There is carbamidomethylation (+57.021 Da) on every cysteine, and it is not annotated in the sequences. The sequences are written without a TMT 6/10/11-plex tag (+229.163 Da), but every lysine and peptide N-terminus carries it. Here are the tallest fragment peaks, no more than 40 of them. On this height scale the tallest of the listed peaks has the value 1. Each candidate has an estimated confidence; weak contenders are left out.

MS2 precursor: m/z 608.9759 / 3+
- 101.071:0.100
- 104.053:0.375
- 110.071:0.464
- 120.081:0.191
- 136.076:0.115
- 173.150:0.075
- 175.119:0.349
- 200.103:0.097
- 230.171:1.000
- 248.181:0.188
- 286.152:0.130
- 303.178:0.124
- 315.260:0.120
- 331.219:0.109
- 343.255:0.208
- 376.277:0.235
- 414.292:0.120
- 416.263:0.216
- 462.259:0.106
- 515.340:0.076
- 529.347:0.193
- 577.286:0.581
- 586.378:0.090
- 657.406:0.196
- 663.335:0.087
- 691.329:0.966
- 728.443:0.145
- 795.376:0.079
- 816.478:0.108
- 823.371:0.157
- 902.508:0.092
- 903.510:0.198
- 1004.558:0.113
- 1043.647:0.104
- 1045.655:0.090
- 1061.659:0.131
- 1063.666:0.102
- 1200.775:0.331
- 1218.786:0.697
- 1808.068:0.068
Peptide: TMDNMTSSAQIIQR (0.99)
Chemical formula: C71[13C]4H130N21[15N]O26S2 | Calculated monoisotopic mass: 1823.9073 Da | Bonds covered: 11 of 13 | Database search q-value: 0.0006 | Species: Homo sapiens | Residues the ladder does not order: M5-T6
Interpreted peaks:
230.171	intact tag
691.329	b4
577.286	b3
104.053	imm. M
175.119	y1
416.263	y3
657.406	y5
529.347	y4
728.443	y6
286.152	y2-NH3
303.178	y2
331.219	b1
462.259	b2
101.071	imm. Q
200.103	internal-AQ
902.508	y8
663.335	a4

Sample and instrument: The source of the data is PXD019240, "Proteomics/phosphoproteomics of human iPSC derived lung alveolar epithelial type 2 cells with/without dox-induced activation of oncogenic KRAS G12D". The sample was taken from Homo sapiens. Protease used: trypsin. The peptides were measured on Q Exactive HF-X. Fragment peaks have been charge-reduced to 1+ wherever their charge could be determined.